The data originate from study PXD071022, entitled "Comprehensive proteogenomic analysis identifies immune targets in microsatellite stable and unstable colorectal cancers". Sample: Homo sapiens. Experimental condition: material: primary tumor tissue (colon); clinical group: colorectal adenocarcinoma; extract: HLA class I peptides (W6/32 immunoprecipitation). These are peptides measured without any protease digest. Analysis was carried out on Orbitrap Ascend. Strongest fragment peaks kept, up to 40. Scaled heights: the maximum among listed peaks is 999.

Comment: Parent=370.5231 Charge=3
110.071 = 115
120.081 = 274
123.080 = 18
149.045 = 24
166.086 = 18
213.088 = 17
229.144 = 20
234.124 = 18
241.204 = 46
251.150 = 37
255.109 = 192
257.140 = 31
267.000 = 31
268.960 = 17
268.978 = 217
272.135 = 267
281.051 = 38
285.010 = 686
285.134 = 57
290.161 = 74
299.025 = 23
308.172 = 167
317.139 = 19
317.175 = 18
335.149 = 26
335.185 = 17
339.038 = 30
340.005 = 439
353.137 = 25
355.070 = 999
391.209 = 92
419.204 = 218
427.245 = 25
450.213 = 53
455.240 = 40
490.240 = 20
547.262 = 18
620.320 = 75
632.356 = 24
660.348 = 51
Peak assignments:
166.086: y1
450.213: y3
620.320: y5
272.135: b2
419.204: b3
490.240: b4
547.262: b5
660.348: b6
255.109: b2-NH3
391.209: a3
632.356: a6
308.172: int GLH
455.240: int GLHF
110.071: imm. H
120.081: imm. F
Candidate: DRFAGLHFF
Chance of being right: 0.99
Modifications: none
Formula: C54H72N14O12
Theoretical neutral mass: 1108.5454 Da
Error: +1.9 ppm
Matched intensity: 36%
Bonds covered: 6 of 8
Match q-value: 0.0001
Protein match: Hydroxyacyl-coenzyme A dehydrogenase, mitochondrial (HADH, Q16836)
Protein positions: 164-172
Species: Homo sapiens
Neutral mass: 1108.547 Da
Residues whose order the peaks leave open: D1-R2, H7-F8